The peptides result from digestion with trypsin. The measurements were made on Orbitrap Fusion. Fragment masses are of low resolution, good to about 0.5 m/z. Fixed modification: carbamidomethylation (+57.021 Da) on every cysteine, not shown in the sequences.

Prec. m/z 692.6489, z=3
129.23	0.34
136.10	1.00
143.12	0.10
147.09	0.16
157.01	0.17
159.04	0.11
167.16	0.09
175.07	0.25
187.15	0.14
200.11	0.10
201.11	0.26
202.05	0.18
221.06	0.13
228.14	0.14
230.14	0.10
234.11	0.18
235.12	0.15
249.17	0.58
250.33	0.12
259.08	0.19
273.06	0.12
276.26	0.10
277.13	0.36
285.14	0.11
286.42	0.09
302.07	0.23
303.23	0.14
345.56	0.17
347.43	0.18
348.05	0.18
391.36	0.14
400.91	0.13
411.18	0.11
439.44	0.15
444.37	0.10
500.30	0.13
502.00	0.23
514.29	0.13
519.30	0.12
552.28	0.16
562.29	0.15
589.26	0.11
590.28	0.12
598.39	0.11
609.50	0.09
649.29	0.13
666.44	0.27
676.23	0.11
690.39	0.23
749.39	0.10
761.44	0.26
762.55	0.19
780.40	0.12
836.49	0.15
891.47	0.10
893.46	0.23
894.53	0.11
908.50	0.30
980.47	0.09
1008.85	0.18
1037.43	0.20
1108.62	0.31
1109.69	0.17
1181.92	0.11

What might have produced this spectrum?
ADDINSGYMTDGGLNLYTR
Confidence: secure, 99%
Could also be: nothing close

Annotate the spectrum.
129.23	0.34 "unassigned"
136.10	1.00 "imm. Y"
143.12	0.10 "unassigned"
147.09	0.16 "unassigned"
157.01	0.17 "unassigned"
159.04	0.11 "a2+"
167.16	0.09 "unassigned"
175.07	0.25 "y1+"
187.15	0.14 "b2+"
200.11	0.10 "unassigned"
201.11	0.26 "unassigned"
202.05	0.18 "unassigned"
221.06	0.13 "unassigned"
228.14	0.14 "unassigned"
230.14	0.10 "unassigned"
234.11	0.18 "unassigned"
235.12	0.15 "unassigned"
249.17	0.58 "unassigned"
250.33	0.12 "unassigned"
259.08	0.19 "unassigned"
273.06	0.12 "unassigned"
276.26	0.10 "y2+"
277.13	0.36 "y4++"
285.14	0.11 "unassigned"
286.42	0.09 "unassigned"
302.07	0.23 "b3+"
303.23	0.14 "unassigned"
345.56	0.17 "unassigned"
347.43	0.18 "unassigned"
348.05	0.18 "unassigned"
391.36	0.14 "unassigned"
400.91	0.13 "unassigned"
411.18	0.11 "unassigned"
439.44	0.15 "y3+"
444.37	0.10 "unassigned"
500.30	0.13 "unassigned"
502.00	0.23 "unassigned"
514.29	0.13 "unassigned"
519.30	0.12 "unassigned"
552.28	0.16 "y4+"
562.29	0.15 "unassigned"
589.26	0.11 "unassigned"
590.28	0.12 "unassigned"
598.39	0.11 "unassigned"
609.50	0.09 "unassigned"
649.29	0.13 "b13++ or y5-NH3+"
666.44	0.27 "y5+"
676.23	0.11 "unassigned"
690.39	0.23 "unassigned"
749.39	0.10 "unassigned"
761.44	0.26 "y6-H2O+"
762.55	0.19 "unassigned"
780.40	0.12 "unassigned"
836.49	0.15 "y7+"
891.47	0.10 "unassigned"
893.46	0.23 "y8+"
894.53	0.11 "y8+ 13C"
908.50	0.30 "unassigned"
980.47	0.09 "unassigned"
1008.85	0.18 "unassigned"
1037.43	0.20 "unassigned"
1108.62	0.31 "unassigned"
1109.69	0.17 "unassigned"
1181.92	0.11 "unassigned"